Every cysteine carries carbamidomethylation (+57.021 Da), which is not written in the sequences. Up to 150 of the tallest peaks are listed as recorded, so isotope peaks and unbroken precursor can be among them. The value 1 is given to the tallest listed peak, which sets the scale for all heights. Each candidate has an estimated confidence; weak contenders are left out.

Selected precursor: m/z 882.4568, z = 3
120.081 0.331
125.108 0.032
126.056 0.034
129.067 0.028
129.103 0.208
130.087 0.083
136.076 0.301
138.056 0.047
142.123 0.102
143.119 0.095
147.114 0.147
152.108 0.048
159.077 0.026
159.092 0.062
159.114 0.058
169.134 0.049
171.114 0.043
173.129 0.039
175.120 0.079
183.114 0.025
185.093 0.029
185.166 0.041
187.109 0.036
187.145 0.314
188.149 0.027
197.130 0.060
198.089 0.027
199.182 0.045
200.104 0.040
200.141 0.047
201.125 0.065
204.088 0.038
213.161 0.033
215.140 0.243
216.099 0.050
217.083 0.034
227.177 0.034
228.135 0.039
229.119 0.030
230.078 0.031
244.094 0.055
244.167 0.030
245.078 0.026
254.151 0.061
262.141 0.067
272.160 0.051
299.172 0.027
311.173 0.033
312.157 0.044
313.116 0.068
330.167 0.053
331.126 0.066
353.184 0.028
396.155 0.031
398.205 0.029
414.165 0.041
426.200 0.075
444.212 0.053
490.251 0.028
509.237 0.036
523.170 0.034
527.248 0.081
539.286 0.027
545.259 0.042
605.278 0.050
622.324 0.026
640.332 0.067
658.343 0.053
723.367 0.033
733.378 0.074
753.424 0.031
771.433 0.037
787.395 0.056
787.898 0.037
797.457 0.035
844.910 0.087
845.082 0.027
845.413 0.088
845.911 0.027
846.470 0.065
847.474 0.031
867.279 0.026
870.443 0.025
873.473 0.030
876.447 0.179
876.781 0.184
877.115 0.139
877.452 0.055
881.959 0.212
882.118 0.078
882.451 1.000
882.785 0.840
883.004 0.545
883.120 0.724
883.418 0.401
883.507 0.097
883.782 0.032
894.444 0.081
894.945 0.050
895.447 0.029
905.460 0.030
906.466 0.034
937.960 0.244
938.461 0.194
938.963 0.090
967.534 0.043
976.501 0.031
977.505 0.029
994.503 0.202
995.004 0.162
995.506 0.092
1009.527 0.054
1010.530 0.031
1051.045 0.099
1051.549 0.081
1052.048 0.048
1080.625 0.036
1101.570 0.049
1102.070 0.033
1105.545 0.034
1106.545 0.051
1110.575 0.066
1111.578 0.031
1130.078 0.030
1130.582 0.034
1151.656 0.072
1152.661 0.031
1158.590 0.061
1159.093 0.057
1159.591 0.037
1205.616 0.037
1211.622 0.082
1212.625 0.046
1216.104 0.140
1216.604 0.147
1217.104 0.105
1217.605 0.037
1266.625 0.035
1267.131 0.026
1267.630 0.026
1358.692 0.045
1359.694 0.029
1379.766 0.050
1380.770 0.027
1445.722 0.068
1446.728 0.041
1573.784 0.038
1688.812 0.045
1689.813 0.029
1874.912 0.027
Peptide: LTDGGTLLSVDGASFTTYLKDEVDK (confidence 99%)
Monoisotopic mass: 2644.3120 Da
Precursor error: +13.8 ppm
Residues the ladder does not order: G12-A13, Y18-L19, E22-V23
Peak annotations: 120.081 -> imm(F) | 129.067 -> int GA | 129.103 -> y1-H2O | 130.087 -> y1-NH3 | 136.076 -> imm(Y) | 147.114 -> y1 | 159.077 -> int GT | 159.114 -> int SV-CO | 173.129 -> int LS-CO | 183.114 -> int LS-H2O | 187.109 -> int SV | 187.145 -> a2 | 188.149 -> a2 iso1 | 197.130 -> b2-H2O | 198.089 -> int GGT-H2O | 199.182 -> int LL-CO | 201.125 -> int LS | 215.140 -> b2 | 216.099 -> int GGT | 217.083 -> int TD | 227.177 -> int LL | 229.119 -> int EV | 230.078 -> int DGG | 244.094 -> int DGA | 245.078 -> int DE | 254.151 -> int GTL-H2O | 262.141 -> y2 | 272.160 -> int GTL | 312.157 -> b3-H2O | 330.167 -> b3 | 331.126 -> int TDGG | 426.200 -> b5-H2O | 444.212 -> b5 | 490.251 -> y4 | 527.248 -> b6-H2O | 545.259 -> b6 | 605.278 -> y5 | 640.332 -> b7-H2O | 658.343 -> b7 | 723.367 -> y12^2 | 733.378 -> y6 | 753.424 -> b8-H2O | 771.433 -> b8 | 787.395 -> y14^2 | 787.898 -> y14^2 iso1 | 844.910 -> y15^2 | 845.413 -> y15^2 iso1 | 845.911 -> y15^2 iso2 | 876.447 -> precursor-H2O^3 | 876.781 -> precursor-H2O^3 iso1 | 877.115 -> precursor-H2O^3 iso2 | 877.452 -> precursor-H2O^3 iso3 | 882.451 -> precursor^3 | 882.785 -> precursor^3 iso1 | 883.120 -> precursor^3 iso2 | 894.444 -> y16^2 | 894.945 -> y16^2 iso1 | 895.447 -> y16^2 iso2 | 937.960 -> y17^2 | 938.461 -> y17^2 iso1 | 938.963 -> y17^2 iso2 | 994.503 -> y18^2 | 995.004 -> y18^2 iso1 | 995.506 -> y18^2 iso2 | 1009.527 -> y8 | 1010.530 -> y8 iso1 | 1051.045 -> y19^2 | 1051.549 -> y19^2 iso1 | 1052.048 -> y19^2 iso2 | 1101.570 -> y20^2 | 1102.070 -> y20^2 iso1 | 1110.575 -> y9 | 1111.578 -> y9 iso1 | 1130.078 -> y21^2 | 1130.582 -> y21^2 iso1 | 1158.590 -> y22^2 | 1159.093 -> y22^2 iso1 | 1159.591 -> y22^2 iso2 | 1211.622 -> y10 | 1212.625 -> y10 iso1 | 1216.104 -> y23^2 | 1216.604 -> y23^2 iso1 | 1217.104 -> y23^2 iso2 | 1217.605 -> y23^2 iso3 | 1266.625 -> y24^2 | 1267.131 -> y24^2 iso1 | 1267.630 -> y24^2 iso2 | 1358.692 -> y11 | 1359.694 -> y11 iso1 | 1445.722 -> y12 | 1446.728 -> y12 iso1 | 1573.784 -> y14 | 1688.812 -> y15 | 1689.813 -> y15 iso1 | 1874.912 -> y17

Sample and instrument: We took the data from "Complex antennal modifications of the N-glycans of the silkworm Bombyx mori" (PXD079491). Organism(s): Bombyx mori. Sample details: extract: HILIC glycopeptide enrichment, trypsin in-solution digest. Protease: trypsin. Peptides were fragmented with HCD and the spectra were recorded on Q Exactive HF.